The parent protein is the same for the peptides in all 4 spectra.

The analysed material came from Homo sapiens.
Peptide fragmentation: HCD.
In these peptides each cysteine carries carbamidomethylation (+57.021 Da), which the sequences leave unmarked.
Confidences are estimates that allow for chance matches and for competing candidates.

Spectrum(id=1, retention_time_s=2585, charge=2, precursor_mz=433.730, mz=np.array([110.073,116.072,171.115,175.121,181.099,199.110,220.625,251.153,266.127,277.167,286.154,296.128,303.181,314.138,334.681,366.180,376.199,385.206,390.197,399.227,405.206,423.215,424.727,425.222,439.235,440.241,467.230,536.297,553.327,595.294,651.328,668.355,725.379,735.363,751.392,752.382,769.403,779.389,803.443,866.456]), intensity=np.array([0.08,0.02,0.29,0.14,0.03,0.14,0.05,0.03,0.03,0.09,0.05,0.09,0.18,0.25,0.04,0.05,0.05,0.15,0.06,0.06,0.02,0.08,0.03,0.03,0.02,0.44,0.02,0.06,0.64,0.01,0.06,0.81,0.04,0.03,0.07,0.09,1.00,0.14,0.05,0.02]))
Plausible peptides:
* PTDIHQR 0.99
Labelled peaks:
y1: 175.121
y2: 303.181
y3: 440.241
y4: 553.327
y4^2: 277.167
y5: 668.355
y5^2: 334.681
y6: 769.403
y6^2: 385.206
b2: 199.110
b3: 314.138
y2-17: 286.154
y3-17: 423.215
y4-17: 536.297
y5-17: 651.328
y6-18: 751.392
y6-17: 752.382
y6-18^2: 376.199
b2-18: 181.099
b3-18: 296.128
a2: 171.115
precursor-18^2: 424.727
precursor-17^2: 425.222
precursor: 866.456
internal IH: 251.153
internal HQ: 266.127
internal DIH: 366.180
internal TDIH: 467.230
imm. H: 110.073

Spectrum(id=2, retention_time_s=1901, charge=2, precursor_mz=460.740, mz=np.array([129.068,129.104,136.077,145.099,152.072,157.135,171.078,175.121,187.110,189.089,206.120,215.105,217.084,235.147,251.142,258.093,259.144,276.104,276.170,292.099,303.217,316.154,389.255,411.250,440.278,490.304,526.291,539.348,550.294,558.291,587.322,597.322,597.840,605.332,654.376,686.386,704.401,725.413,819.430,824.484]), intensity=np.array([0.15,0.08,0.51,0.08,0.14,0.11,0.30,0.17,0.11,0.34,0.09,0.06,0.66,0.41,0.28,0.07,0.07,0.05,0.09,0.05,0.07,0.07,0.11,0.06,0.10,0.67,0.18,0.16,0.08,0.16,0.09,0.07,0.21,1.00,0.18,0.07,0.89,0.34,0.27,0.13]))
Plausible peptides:
* TDVN[+0.9840]TLTR 0.99
Labelled peaks:
y1: 175.121
y2: 276.170
y3: 389.255
y4: 490.304
y5: 605.332
y6: 704.401
y7: 819.430
b2: 217.084
b3: 316.154
y2-17: 259.144
y5-18: 587.322
y6-18: 686.386
a2: 189.089
internal DV-28: 187.110
internal DV: 215.105

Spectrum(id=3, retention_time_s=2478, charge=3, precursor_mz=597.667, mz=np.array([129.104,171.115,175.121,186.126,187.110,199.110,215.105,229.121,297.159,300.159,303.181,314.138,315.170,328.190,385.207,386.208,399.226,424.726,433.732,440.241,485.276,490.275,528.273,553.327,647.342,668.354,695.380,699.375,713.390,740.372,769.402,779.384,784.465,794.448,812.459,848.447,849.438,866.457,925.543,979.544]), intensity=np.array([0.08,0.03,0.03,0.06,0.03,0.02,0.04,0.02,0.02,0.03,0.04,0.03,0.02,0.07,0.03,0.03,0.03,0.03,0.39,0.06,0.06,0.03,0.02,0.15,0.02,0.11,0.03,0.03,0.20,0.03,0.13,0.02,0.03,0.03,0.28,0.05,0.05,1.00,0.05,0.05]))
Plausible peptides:
* GKEAVLDVIPTDIHQR 0.99
Labelled peaks:
y1: 175.121
y2: 303.181
y3: 440.241
y4: 553.327
y5: 668.354
y6: 769.402
y6^2: 385.207
y7: 866.457
y7^2: 433.732
y8: 979.544
y8^2: 490.275
b2: 186.126
b3: 315.170
b4: 386.208
b5: 485.276
b7: 713.390
b8: 812.459
b9: 925.543
y7-18: 848.447
y7-17: 849.438
y7-18^2: 424.726
b3-18: 297.159
b7-18: 695.380
b8-18: 794.448
a8: 784.465
internal AV: 171.115
internal DV-28: 187.110
internal PT: 199.110
internal DV: 215.105
internal LD: 229.121
internal EAV: 300.159
internal PTD: 314.138
internal VLD: 328.190
internal AVLD: 399.226

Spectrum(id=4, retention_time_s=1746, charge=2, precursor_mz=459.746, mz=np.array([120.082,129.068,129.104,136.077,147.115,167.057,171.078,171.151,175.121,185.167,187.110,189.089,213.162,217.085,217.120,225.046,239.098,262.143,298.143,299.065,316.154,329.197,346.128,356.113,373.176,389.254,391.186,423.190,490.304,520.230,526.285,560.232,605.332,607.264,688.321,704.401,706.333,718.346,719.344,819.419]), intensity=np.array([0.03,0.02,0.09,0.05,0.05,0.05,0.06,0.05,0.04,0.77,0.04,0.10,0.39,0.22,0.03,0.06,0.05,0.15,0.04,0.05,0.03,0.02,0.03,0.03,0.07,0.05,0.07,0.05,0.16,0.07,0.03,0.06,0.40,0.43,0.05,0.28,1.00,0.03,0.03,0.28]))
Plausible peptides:
* VLVSEEDK 0.99
Labelled peaks:
y1: 147.115
y2: 262.143
y3: 391.186
y4: 520.230
y5: 607.264
y6: 706.333
y7: 819.419
b2: 213.162
y1-18: 129.104
y3-18: 373.176
y6-18: 688.321
a2: 185.167
internal VS: 187.110
internal SE-28: 189.089
internal SE: 217.085
internal VSE-18: 298.143
internal VSE: 316.154
internal SEE: 346.128

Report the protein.
Fructose-1,6-bisphosphatase 1 (FBP1, P09467).

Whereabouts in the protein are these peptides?
TDVNTLTR (9-16), VLVSEEDK (94-101), GKEAVLDVIPTDIHQR (299-314), PTDIHQR (308-314).

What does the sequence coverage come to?
Coverage = 32/338 residues = 9%.